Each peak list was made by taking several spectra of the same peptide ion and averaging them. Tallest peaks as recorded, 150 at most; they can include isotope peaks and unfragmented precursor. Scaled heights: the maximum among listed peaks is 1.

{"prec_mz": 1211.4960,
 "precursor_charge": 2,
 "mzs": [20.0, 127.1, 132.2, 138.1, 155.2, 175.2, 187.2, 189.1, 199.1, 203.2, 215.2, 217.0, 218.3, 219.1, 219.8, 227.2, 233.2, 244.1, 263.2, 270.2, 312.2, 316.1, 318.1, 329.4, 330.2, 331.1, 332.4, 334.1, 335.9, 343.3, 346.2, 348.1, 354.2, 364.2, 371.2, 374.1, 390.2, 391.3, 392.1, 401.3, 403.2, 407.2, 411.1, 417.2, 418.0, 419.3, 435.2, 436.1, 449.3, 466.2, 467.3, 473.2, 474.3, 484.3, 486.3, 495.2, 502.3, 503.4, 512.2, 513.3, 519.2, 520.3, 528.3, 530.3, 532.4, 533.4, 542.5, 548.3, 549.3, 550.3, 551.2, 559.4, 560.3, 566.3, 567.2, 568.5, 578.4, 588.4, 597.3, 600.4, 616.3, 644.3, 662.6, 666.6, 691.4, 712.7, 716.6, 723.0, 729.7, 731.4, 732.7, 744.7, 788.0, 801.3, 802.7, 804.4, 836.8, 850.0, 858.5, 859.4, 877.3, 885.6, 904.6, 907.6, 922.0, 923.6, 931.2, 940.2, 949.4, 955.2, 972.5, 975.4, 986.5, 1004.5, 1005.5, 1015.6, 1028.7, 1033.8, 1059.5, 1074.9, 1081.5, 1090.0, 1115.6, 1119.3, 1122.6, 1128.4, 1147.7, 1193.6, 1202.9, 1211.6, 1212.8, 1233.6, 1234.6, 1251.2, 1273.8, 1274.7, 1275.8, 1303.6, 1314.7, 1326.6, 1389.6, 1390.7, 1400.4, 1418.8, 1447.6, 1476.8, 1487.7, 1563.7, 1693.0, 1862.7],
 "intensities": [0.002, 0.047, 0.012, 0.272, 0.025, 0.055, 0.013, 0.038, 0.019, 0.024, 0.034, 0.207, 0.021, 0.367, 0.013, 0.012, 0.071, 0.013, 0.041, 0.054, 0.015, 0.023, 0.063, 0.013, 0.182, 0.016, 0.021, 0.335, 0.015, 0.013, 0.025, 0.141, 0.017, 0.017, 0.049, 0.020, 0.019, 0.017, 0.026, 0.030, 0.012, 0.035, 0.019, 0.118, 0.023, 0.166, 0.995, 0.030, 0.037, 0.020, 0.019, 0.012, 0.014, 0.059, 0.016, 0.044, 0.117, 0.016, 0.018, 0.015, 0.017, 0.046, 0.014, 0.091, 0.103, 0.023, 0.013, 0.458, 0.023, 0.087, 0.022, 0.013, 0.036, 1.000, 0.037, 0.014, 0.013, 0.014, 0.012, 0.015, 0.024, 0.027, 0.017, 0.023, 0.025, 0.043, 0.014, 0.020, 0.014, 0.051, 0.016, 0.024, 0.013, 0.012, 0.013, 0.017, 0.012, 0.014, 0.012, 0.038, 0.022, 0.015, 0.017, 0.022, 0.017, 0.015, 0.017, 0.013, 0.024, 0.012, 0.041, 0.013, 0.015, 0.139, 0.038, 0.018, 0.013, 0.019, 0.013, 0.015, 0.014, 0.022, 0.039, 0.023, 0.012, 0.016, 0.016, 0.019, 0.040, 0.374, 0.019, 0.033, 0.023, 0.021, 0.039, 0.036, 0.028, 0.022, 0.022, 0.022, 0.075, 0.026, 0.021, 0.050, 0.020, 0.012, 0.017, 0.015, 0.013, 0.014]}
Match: DESFHDQSSGVNDPSEMPSNSR (good)
Chemical formula: C96H144N30O42S; Theoretical neutral mass: 2420.9775 Da; Bond coverage: 12 of 21
Peak identities: 217.0 -> a2, 1004.5 -> y9, 1389.6 -> y13, 175.2 -> y1, 731.4 -> b6, 972.5 -> y18²⁺, 859.4 -> b7, 560.3 -> y5, 1233.6 -> y11, 1390.7 -> y13+i, 691.4 -> y6, 616.3 -> b5, 1234.6 -> y11+i, 1314.7 -> y12-H2O, 907.6 -> y8, 1303.6 -> b12

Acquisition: The sample originates from Zea mays. Fragmentation type: HCD. Fragment tolerance: 0.5 m/z.